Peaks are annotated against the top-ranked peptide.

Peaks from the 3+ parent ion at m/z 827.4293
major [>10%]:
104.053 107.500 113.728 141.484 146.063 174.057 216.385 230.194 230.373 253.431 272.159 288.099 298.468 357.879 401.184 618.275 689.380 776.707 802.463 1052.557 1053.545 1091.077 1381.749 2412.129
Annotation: y6 (689.38) | y7 +L (802.46) | y9 +SY (1052.56) | b1 +(+42.01)-M (174.06) | b2 +N (288.10) | b3 +L (401.18) | a1 (146.06) | int(SLA) (272.16) | imm M (104.05)
Peptide matches:
1. (+42.01)-MNLDSLSLALSQISYLVDNLTK [90%]
PTMs: acetylation on the N-terminus; Molecular formula: C109H182N26O37S; Calculated mass: 2479.2880 Da; Matched intensity: 48%; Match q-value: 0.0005; Protein: CCR4-NOT transcription complex subunit 1 (CNOT1, A5YKK6); Protein positions: 1-22; Precursor neutral mass: 2479.266 Da; Order not shown by the fragments: D4-I13, S14-Y15, V17-K22

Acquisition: In terms of species, the sample is from Homo sapiens. Recorded for this sample: strain: HEK293T; material: cells, streptavidin pull-down of biotinylated proteins; treatment: biotin; dose: 500 µM biotin; time: 0.5 h biotin labelling; medium: DMEM with 10% fetal bovine serum. Enzyme used for proteolysis: trypsin. Fragment spectra were generated by HCD and measured on LTQ Orbitrap Velos.